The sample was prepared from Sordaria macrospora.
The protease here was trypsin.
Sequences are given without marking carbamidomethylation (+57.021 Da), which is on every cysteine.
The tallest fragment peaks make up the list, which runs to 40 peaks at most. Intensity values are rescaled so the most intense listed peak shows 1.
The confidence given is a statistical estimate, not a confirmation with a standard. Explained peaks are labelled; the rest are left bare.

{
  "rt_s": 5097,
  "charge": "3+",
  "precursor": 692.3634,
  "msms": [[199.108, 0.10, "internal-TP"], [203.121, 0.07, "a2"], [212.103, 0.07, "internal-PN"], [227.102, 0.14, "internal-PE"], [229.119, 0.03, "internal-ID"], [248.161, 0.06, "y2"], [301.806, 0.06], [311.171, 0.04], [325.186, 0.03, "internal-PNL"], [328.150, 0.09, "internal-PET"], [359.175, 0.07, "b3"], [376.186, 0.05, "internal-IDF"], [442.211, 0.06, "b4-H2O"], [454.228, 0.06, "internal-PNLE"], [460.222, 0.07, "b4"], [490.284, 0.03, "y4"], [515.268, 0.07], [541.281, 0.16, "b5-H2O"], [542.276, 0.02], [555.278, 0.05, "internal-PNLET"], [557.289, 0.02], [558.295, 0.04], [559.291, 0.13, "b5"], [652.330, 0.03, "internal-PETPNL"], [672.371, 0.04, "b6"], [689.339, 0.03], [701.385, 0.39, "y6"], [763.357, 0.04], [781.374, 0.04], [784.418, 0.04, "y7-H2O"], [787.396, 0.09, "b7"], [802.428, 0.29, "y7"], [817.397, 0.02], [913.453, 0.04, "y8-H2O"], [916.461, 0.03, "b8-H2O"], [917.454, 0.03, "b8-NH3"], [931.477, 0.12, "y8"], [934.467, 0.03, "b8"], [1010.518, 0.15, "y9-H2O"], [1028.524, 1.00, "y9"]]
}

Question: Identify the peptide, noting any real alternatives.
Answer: {"MVQTVIDFLPETPNLETK": "very high"}

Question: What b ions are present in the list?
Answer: b3, b4, b5, b6, b7 and b8.

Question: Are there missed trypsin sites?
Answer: No missed cleavages.

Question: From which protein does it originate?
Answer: PCI domain-containing protein (SMACR_04308, A0A8S9A2G9), residues 95 to 112.